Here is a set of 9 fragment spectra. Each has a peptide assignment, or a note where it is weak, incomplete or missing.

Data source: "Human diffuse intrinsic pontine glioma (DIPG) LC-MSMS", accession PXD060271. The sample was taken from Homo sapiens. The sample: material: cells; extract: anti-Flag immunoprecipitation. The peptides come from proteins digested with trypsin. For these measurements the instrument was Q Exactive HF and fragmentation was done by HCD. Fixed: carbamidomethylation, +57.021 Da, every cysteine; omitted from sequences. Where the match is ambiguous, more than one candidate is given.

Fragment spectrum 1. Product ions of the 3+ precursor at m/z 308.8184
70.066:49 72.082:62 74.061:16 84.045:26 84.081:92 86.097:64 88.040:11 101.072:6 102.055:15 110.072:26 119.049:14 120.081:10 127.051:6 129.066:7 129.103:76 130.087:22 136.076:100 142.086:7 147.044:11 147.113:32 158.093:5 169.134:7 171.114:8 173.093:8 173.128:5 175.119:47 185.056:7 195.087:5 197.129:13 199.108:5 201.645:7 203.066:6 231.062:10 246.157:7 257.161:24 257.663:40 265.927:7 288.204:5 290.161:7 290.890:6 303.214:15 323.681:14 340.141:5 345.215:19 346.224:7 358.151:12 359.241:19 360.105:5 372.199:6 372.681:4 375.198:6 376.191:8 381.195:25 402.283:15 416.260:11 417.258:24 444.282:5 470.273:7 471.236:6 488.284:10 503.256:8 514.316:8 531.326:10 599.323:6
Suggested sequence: YDDEVKR
Est. probability: 0.99
Other possibilities: none close
Molecular formula: C39H61N11O15
Protein: NADH dehydrogenase [ubiquinone] iron-sulfur protein 3, mitochondrial (NDUFS3, O75489)
Neutral mass: 923.433 Da
Peak identities: 136.076 imm. Y, 84.081 imm. K-17, 72.082 imm. V, 175.119 y1, 84.045 imm. E-18, 381.195 y6^2, 257.161 y4-18^2, 402.283 y3, 102.055 imm. E, 303.214 y2, 323.681 y5^2, 88.040 imm. D, 531.326 y4, 201.645 y3^2, 158.093 y1-17, 360.105 internal DDE, 372.681 y6-17^2

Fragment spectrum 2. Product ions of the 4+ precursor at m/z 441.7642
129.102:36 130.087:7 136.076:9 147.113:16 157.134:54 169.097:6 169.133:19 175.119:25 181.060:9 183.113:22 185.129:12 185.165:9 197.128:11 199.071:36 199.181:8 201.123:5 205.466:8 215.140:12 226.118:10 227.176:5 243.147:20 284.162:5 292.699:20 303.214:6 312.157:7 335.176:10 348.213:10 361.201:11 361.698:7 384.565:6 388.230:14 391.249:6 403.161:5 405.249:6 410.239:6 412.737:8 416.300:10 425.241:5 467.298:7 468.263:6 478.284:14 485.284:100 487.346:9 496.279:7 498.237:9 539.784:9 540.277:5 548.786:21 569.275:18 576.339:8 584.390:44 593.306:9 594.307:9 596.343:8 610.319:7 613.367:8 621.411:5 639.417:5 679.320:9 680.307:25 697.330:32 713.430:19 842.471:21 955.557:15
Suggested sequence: LSQVKGWRVPILPDR
Est. probability: 0.90
Other possibilities: none close
Molecular formula: C81H134N24O20
Protein: Transmembrane protein 132E (TMEM132E, Q6IEE7)
Neutral mass: 1763.028 Da
Peak identities: 175.119 y1, 183.113 b2-18, 955.557 b8, 478.284 b8^2, 613.367 b6, 576.339 b10^2, 596.343 b6-17, 312.157 b3-17, 410.239 b4-18, 405.249 y7^2, 384.565 b10^3, 201.123 b2

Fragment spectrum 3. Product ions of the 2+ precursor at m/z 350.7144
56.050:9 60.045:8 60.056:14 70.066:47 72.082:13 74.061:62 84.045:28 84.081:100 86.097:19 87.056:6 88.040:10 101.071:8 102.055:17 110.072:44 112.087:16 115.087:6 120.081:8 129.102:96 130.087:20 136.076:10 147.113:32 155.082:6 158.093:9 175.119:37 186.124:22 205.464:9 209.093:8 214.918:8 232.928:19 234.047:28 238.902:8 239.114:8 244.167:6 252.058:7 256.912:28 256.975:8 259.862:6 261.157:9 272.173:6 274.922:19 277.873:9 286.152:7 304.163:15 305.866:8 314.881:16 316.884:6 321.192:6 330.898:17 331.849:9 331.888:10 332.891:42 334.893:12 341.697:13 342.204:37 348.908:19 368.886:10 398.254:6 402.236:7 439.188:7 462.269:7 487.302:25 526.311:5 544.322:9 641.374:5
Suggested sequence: RLGAGAR
Est. probability: 0.65
Other possibilities: none close
Neutral mass: 699.414 Da
Peak identities: 175.119 y1, 342.204 parent-17^2, 86.097 imm. L/I, 112.087 imm. R-17, 544.322 y6, 158.093 y1-17, 286.152 y3-17, 398.254 b4, 526.311 b6

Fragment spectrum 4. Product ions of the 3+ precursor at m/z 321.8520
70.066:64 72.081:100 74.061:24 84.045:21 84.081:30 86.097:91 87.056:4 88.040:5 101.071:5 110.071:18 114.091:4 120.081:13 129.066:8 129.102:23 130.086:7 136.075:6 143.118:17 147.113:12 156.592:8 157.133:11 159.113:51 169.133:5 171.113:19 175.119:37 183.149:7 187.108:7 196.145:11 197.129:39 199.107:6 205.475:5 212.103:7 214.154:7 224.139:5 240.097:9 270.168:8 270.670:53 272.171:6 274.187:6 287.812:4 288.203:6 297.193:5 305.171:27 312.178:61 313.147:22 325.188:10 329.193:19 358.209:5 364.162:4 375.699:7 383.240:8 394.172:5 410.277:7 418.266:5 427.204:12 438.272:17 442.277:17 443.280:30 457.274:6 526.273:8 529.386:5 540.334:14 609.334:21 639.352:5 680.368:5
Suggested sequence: LNPLQNHK
Est. probability: 0.45
Other possibilities: none close
Neutral mass: 962.534 Da
Peak identities: 86.097 imm. L/I, 70.066 imm. P, 84.081 imm. K-17, 74.061 y1^2, 129.102 y1-18, 84.045 imm. Q-17, 110.071 imm. H, 438.272 b4, 147.113 y1, 325.188 b3, 526.273 y4, 130.086 y1-17, 410.277 a4, 101.071 imm. Q, 680.368 b6, 297.193 a3, 639.352 y5, 87.056 imm. N

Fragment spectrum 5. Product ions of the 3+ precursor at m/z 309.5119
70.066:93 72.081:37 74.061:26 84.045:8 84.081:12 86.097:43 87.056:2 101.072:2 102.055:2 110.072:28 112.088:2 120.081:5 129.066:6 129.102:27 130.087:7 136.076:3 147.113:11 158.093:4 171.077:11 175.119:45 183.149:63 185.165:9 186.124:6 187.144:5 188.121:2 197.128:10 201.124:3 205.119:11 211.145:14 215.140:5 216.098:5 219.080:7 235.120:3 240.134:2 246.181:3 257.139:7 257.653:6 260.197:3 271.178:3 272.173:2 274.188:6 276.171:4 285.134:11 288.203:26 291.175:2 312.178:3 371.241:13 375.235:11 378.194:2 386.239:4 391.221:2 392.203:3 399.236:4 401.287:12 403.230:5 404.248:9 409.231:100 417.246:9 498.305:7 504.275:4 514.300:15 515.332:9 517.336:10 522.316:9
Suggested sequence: HFKPEIR
Est. probability: 0.98
Other possibilities: none close
Molecular formula: C43H67N13O10
Protein: Periodic tryptophan protein 2 homolog (PWP2, Q15269)
Neutral mass: 925.514 Da
Peak identities: 70.066 imm. P, 175.119 y1, 86.097 imm. L/I, 110.072 imm. H, 288.203 y2, 514.300 y4, 84.081 imm. K-17, 285.134 b2, 417.246 y3, 84.045 imm. E-18, 257.139 a2, 257.653 y4^2, 120.081 imm. F, 399.236 y3-18, 158.093 y1-17, 271.178 y2-17, 102.055 imm. E, 112.088 imm. R-17

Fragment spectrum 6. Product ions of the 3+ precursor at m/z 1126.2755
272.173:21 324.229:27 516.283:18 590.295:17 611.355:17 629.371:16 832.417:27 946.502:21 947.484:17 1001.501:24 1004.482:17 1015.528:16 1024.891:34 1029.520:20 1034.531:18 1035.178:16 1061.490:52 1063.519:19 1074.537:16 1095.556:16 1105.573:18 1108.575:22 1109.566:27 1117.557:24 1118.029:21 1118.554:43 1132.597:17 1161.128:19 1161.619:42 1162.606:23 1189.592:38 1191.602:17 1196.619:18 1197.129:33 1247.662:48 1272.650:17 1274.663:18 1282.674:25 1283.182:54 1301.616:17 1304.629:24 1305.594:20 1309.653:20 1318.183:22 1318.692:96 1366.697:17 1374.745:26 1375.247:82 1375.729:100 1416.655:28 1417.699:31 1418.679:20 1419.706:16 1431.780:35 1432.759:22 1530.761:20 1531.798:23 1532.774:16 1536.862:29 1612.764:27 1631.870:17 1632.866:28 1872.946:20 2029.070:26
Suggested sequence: GFTPLILAATAGHVGVVEILLDKGGDIEAQSER
Est. probability: 0.90
Other possibilities: none close
Molecular formula: C150H246N40O48
Protein: Ankyrin repeat and KH domain-containing protein 1 (ANKHD1, Q8IWZ3)
Neutral mass: 3375.805 Da
Peak identities: 1375.247 y27^2+i, 1283.182 y25^2+i, 1061.490 y10, 1189.592 y11, 1197.129 y23^2+i, 1417.699 y13, 832.417 y7, 324.229 internal PLI, 1374.745 y27^2, 1282.674 y25^2, 1304.629 y12, 1318.183 y26^2, 1530.761 y14, 1309.653 y26-17^2, 1161.128 y22^2, 1196.619 y23^2, 516.283 b5, 1004.482 y9, 1132.597 y21^2, 590.295 y5, 611.355 b6-18, 629.371 b6

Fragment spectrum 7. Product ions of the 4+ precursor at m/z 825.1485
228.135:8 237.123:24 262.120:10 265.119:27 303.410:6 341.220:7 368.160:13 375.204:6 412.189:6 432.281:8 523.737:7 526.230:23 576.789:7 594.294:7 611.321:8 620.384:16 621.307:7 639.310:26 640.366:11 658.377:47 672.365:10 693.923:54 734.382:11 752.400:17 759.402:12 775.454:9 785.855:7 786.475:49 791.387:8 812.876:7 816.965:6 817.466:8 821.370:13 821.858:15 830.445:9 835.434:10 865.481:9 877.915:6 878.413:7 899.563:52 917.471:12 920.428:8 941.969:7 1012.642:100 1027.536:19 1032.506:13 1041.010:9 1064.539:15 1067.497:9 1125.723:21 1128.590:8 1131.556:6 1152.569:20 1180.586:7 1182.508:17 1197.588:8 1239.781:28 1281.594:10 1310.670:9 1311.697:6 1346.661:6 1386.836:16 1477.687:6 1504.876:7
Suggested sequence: TPIGTPAM[Oxidation]NM[Oxidation]ATPTPGHIMSMTPEQLQAWR
Est. probability: 0.50
Other possibilities: none close
Neutral mass: 3296.565 Da
Peak identities: 1027.536 y8, 835.434 b9-64, 1128.590 y9, 621.307 y10-18^2, 1346.661 y11, 1477.687 y12

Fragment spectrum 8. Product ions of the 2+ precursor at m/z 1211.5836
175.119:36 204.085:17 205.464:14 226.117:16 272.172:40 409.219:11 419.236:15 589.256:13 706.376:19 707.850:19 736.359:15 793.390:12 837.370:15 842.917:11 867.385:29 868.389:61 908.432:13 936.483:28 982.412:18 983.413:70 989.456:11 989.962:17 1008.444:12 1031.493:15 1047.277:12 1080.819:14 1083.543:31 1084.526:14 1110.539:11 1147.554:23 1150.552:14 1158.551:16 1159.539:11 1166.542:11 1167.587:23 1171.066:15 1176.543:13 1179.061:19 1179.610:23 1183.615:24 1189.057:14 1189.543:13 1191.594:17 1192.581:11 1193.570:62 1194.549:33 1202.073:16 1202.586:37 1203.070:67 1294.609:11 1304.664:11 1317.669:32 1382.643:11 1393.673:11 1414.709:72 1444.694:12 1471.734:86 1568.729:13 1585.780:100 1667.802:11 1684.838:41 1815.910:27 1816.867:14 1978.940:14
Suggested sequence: GSEGLYMVNGPPHFTESTVFPR
Est. probability: 0.99
Other possibilities: none close
Molecular formula: C109H160N28O33S
Protein: Eukaryotic translation initiation factor 2A (EIF2A, Q9BY44)
Neutral mass: 2421.153 Da
Peak identities: 1585.780 y14, 1471.734 y13, 1414.709 y12, 1203.070 parent-17^2, 1684.838 y15, 272.172 y2, 1202.586 parent-18^2, 175.119 y1, 1317.669 y11, 1083.543 y9, 936.483 y8, 1815.910 y16, 707.850 y12^2, 706.376 y6, 989.962 y17^2, 736.359 y13^2, 419.236 y3, 837.370 b8, 1978.940 y17, 589.256 b6-18, 908.432 y16^2, 1568.729 y14-17, 793.390 y14^2, 1008.444 b10, 1667.802 y15-17, 842.917 y15^2

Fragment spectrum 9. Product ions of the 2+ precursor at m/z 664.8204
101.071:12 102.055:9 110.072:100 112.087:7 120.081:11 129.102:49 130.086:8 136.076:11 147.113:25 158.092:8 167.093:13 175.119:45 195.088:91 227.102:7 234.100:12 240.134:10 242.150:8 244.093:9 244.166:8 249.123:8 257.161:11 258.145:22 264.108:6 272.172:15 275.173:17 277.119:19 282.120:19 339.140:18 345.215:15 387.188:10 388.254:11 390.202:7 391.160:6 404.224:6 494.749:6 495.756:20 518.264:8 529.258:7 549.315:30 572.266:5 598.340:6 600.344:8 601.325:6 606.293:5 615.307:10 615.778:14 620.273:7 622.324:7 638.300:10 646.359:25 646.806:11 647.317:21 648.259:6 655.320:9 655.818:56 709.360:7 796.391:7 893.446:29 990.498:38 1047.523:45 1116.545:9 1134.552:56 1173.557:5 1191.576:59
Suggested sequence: HGSGPPSSGGGLYR
Est. probability: 0.99
Other possibilities: none close
Molecular formula: C56H85N19O19
Protein: Chromobox protein homolog 8 (CBX8, Q9HC52)
Neutral mass: 1327.626 Da
Peak identities: 110.072 imm. H, 195.088 b2, 1191.576 y13, 655.818 parent-18^2, 1134.552 y12, 1047.523 y11, 175.119 y1, 990.498 y10, 893.446 y9, 495.756 y10^2, 282.120 b3, 339.140 b4, 167.093 a2, 136.076 imm. Y, 1116.545 y12-18, 158.092 y1-17, 622.324 y6, 112.087 imm. R-17, 796.391 y8, 709.360 y7, 620.273 b7, 264.108 b3-18, 1173.557 y13-18